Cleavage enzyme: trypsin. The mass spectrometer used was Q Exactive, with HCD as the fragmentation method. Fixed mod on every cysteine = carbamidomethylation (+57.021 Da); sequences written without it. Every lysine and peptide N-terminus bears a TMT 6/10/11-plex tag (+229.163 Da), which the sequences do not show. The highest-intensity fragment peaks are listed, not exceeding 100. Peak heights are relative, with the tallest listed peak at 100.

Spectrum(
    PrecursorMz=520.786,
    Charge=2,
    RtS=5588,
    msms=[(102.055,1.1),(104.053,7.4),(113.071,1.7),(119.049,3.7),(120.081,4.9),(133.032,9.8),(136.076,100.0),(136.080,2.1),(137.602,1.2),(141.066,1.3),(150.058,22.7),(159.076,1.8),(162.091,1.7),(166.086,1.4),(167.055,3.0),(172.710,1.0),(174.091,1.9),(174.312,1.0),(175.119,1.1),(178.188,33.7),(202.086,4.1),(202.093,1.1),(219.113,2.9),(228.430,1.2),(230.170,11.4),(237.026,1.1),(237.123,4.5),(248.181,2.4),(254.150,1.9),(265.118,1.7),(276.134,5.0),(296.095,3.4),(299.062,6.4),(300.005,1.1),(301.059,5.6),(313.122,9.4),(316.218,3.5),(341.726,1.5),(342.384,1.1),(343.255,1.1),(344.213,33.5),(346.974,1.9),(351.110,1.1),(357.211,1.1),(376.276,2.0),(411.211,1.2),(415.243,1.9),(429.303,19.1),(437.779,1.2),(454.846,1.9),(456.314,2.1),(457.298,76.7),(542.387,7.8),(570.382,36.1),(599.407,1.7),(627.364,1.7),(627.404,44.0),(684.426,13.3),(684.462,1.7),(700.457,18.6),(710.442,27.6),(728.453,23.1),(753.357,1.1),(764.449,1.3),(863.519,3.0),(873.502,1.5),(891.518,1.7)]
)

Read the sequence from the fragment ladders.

A precursor at m/z 520.786 with charge 2+ means a neutral mass of 1039.557 Da.

Beginning at a proton (1.007), read the b ions from the N-terminus:
b1 344.213: +343.206 = N with the terminal +229.16
b2 457.298: +113.085 = L/I
b3 570.382: +113.084 = L/I
b4 627.404: +57.022 = G
b5 728.453: +101.049 = T
b6 891.518: +163.065 = Y
Gap from the last b ion to MH+ - H2O: 131.04 = M

Matched to NLIGTYM, 1039.558 Da calc. The mass differences alone cannot distinguish L from I.

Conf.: very strong
Peak identities: 136.08 immonium Y, 457.30 b2, 627.40 b4, 570.38 b3, 344.21 b1, 710.44 b5-H2O, 728.45 b5, 150.06 y1, 429.30 a2, 700.46 a5, 230.17 whole tag, 313.12 y2, 542.39 a3, 104.05 immonium M, 237.12 internal TY-CO, 316.22 a1, 863.52 a6, 159.08 internal GT, 891.52 b6, 265.12 internal TY, 599.41 a4, 873.50 b6-H2O, 141.07 internal GT-H2O